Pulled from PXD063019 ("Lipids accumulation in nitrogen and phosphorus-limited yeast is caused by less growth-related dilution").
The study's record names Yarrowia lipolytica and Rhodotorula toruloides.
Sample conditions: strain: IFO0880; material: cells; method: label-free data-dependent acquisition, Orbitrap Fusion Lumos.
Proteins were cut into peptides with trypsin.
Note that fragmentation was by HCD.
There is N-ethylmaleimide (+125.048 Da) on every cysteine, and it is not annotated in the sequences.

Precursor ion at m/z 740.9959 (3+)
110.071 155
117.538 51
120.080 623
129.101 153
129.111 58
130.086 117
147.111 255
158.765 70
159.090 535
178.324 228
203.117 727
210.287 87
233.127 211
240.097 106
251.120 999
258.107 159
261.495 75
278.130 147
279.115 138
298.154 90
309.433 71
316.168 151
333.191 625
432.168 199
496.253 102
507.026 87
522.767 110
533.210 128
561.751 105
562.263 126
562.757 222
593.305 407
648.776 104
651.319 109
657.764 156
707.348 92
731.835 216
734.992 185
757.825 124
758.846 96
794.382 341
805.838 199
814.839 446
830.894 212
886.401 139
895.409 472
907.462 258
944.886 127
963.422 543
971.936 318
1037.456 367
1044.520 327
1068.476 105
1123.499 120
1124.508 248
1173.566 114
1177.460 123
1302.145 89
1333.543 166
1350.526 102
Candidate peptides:
  FM[Oxidation]HEGSSQQEHLSNPYWK | 0.90
  FMH[Oxidation]EGSSQQEHLSNPYWK | 0.05
Chemical formula: C98H137N27O31S
Precursor error: -1.6 ppm
Backbone bonds with an ion: 13 of 17
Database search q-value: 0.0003
Residues whose order the peaks leave open: M2-H3, G5-Q8
Annotation under the best match:
110.071,Imm-H
120.080,Imm-F
129.101,y1-H2O
130.086,y1-NH3
147.111,y1
159.090,Imm-W
240.097,internal QE-H2O
258.107,internal QE
316.168,y2-NH3
333.191,y2
432.168,b3
496.253,y3
522.767,y8^2
593.305,y4
651.319,y10^2
657.764,b11^2
707.348,y5
734.992,precursor-H2O^3
757.825,b13^2
794.382,y6
805.838,b14-H2O^2
814.839,b14^2
830.894,y14^2
886.401,y15-H2O^2
895.409,y15^2
907.462,y7
944.886,b16^2
1037.456,y17^2
1044.520,y8
1173.566,y9
1177.460,b10